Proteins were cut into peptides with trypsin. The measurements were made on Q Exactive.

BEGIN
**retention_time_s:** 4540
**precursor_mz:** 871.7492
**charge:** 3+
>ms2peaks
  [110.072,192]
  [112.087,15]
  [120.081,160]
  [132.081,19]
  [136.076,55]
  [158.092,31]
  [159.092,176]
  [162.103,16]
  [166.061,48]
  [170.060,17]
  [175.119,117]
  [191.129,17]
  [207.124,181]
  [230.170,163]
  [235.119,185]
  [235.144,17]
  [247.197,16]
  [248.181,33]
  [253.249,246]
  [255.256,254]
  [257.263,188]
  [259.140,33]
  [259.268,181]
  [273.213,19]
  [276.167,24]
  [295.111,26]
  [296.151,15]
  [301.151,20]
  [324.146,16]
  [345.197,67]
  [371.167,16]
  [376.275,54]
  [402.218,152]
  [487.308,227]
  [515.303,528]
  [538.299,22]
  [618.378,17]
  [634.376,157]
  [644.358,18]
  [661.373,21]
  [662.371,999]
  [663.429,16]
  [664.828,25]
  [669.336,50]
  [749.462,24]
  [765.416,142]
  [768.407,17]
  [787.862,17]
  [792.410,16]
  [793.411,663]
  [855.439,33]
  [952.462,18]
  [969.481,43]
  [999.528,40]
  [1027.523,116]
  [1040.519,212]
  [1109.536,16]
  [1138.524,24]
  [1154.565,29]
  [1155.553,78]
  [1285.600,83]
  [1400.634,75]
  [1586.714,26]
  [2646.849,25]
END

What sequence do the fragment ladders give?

The precursor's neutral mass is 2612.226 Da, given m/z 871.7492 and charge 3+.

y series from the C-terminal end, starting value H2O + H+ (19.018):
y1 175.119: +156.101 = R
y2 276.167: +101.048 = T
y4 538.299: +262.132 = a gap, perhaps V + Y
y5 669.336: +131.037 = M
y6 768.407: +99.071 = V
y7 855.439: +87.032 = S
y8 969.481: +114.042 = N
y9 1040.519: +71.038 = A
y10 1154.565: +114.046 = N
y11 1285.600: +131.035 = M
y12 1400.634: +115.034 = perhaps D
y13 1586.714: +186.080 = W
Remainder from the last y ion to MH+: 1026.52 = an unread stretch

b-ion series, N-terminus onward, starting at 1.007 (a proton):
b1 345.197: +344.190 = D with the terminal +229.16
b2 402.218: +57.021 = G
b3 515.303: +113.085 = L/I
b4 662.371: +147.068 = F
b5 793.411: +131.040 = M
b7 1027.523: +234.112 = a gap, perhaps A + Y, or F + S, or H + P

Putting the steps together: [TMT6plex]-DGLFM[234.112 Da]W[115.034 Da]MNANSVM[262.132 Da]TR. This is not a full sequence. L is written for L/I.

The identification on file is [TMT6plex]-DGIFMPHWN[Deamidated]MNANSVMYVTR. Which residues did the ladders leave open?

The gap of 234.112 is PH, calculated 234.112.
The gap of 115.034 is N[Deamidated], calculated 115.027.
The gap of 262.132 is YV, calculated 262.132.
Total: 2612.218 Da calculated, 2612.226 Da from the precursor.

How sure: probable, 85%
Other candidates: [TMT6plex]-DGIFMPHWNMN[Deamidated]ANSVMYVTR (outside chance, 10%)
Explained peaks (first sequence): {"b4": 662.371, "b5": 793.411, "b3": 515.303, "a3": 487.308, "y9": 1040.519, "imm. H": 110.072, "int(PH)": 235.119, "int(PH-CO)": 207.124, "imm. W": 159.092, "intact tag": 230.170, "imm. F": 120.081, "a4": 634.376, "b2": 402.218, "a5": 765.416, "y1": 175.119, "b7": 1027.523, "y11": 1285.600, "y12": 1400.634, "b1": 345.197, "imm. Y": 136.076, "y5": 669.336, "y8": 969.481, "a7": 999.528, "y7": 855.439, "y2-NH3": 259.140, "y1-NH3": 158.092, "y10": 1154.565, "y13": 1586.714, "int(MY)": 295.111, "y2": 276.167, "y4": 538.299, "int(NSV)": 301.151, "y8-NH3": 952.462, "b4-H2O": 644.358, "y6": 768.407, "int(HW)": 324.146, "imm. R-NH3": 112.087, "int(HW-CO)": 296.151}